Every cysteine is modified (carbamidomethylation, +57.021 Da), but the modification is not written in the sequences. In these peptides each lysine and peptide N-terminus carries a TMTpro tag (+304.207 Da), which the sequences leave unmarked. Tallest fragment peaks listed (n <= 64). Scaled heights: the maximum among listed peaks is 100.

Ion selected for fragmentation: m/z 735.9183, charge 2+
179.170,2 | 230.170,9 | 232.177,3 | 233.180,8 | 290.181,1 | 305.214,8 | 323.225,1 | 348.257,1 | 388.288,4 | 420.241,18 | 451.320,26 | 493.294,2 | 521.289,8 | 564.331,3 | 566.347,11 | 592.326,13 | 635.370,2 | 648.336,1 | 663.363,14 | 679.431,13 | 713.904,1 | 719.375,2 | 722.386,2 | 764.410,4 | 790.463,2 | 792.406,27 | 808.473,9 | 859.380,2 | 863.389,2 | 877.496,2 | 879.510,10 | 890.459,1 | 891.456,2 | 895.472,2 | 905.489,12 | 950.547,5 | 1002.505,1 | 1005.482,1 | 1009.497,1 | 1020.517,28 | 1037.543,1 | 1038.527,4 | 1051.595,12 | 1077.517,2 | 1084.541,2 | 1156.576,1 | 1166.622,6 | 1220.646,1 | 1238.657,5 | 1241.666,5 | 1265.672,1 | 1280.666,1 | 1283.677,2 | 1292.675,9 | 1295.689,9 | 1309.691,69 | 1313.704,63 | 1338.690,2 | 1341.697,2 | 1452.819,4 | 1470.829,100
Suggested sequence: DTAAELDK
Confidence in the match: 0.99
Mods: only the fixed ones
Calculated monoisotopic mass: 1469.8223 Da
Precursor error: -0.2 ppm
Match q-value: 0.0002
What each peak is: 451.320 is y1 +K, 566.347 is y2 +D, 679.431 is y3 +L, 808.473 is y4 +E, 879.510 is y5 +A, 950.547 is y6 +A, 1051.595 is y7 +T, 420.241 is b1 +D, 521.289 is b2 +T, 592.326 is b3 +A, 663.363 is b4 +A, 792.406 is b5 +E, 905.489 is b6 +L, 1020.517 is b7 +D, 790.463 is y4-H2O, 1002.505 is b7-H2O, 493.294 is a2, 564.331 is a3, 635.370 is a4, 764.410 is a5, 877.496 is a6, 1470.829 is prec, 305.214 is tag ion

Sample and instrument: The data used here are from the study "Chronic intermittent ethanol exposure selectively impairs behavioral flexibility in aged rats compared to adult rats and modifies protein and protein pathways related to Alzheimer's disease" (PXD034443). The sample comes from Rattus norvegicus. Sample conditions: material: hippocampus; time: aged (70 weeks old at start); tmt mix: ethanol gavage and water gavage rats; fraction: 14. Proteolysis was carried out with trypsin. Instrument for these spectra: Q Exactive HF.